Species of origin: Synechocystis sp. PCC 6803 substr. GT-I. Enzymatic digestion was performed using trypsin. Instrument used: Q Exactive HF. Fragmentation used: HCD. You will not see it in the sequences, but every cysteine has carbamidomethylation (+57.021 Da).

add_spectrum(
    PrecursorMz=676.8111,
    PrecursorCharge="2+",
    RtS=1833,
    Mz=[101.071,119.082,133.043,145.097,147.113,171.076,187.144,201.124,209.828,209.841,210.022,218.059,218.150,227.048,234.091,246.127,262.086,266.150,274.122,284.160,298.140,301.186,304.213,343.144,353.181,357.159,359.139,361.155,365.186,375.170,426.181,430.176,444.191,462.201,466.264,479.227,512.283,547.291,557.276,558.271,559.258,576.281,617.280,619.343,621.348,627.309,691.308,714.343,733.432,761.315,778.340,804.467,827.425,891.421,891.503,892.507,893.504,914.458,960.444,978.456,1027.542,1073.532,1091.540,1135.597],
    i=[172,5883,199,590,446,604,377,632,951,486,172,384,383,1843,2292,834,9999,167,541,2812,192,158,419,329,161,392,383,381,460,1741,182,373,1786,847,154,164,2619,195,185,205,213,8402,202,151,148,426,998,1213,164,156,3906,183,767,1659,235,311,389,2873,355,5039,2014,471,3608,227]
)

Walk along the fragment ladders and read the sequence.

At charge 2+, a precursor m/z of 676.8111 gives a neutral mass of 1351.608 Da.

Starting from water plus a proton (19.018), the y series reads from the C-terminus:
y1 147.113: +128.095 = K
y2 218.150: +71.037 = A
y3 365.186: +147.036 = M(+15.99)
y4 479.227: +114.041 = N
y5 576.281: +97.054 = P
y6 691.308: +115.027 = D
y7 778.340: +87.032 = S
y8 891.421: +113.081 = L/I
y9 978.456: +87.035 = S
y10 1091.540: +113.084 = L/I
MH+ exceeds the last y ion by 261.07, corresponding to a gap that fits C(+57.02) + T, or M(+15.99) + N (order open)

b series (read from the N-terminus; start 1.007, a proton):
b2 262.086: +261.079 = a gap that fits C(+57.02) + T, or M(+15.99) + N (order open)
b3 375.170: +113.084 = L/I
b4 462.201: +87.031 = S

Reading, N- to C-terminus: (261.079 Da)LSLSDPNM[Oxidation]AK (unresolved stretches are given as masses). L is written for L/I.

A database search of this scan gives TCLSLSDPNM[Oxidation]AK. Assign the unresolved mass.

Gap 261.079 -> TC[Carbamidomethyl] (261.078)
Peptide mass: 1351.611 Da (calculated).

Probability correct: 0.99
Marked peaks: 133.043 [imm(C(cam))], 147.113 [y1], 201.124 [y2-17], 218.150 [y2], 234.091 [a2], 246.127 [int CL-28], 262.086 [b2], 274.122 [int CL], 301.186 [y3-64], 343.144 [int CLS-18], 357.159 [b3-18], 359.139 [int PNM[Oxidation]], 361.155 [int CLS], 365.186 [y3], 375.170 [b3], 430.176 [int PNM[Oxidation]A], 444.191 [b4-18], 462.201 [b4], 479.227 [y4], 512.283 [y5-64], 557.276 [b5-18], 559.258 [y5-17], 576.281 [y5], 617.280 [y11-18(2+)], 627.309 [y6-64], 691.308 [y6], 714.343 [y7-64], 761.315 [y7-17], 778.340 [y7], 827.425 [y8-64], 891.421 [y8], 914.458 [y9-64], 960.444 [y9-18], 978.456 [y9], 1027.542 [y10-64], 1073.532 [y10-18], 1091.540 [y10]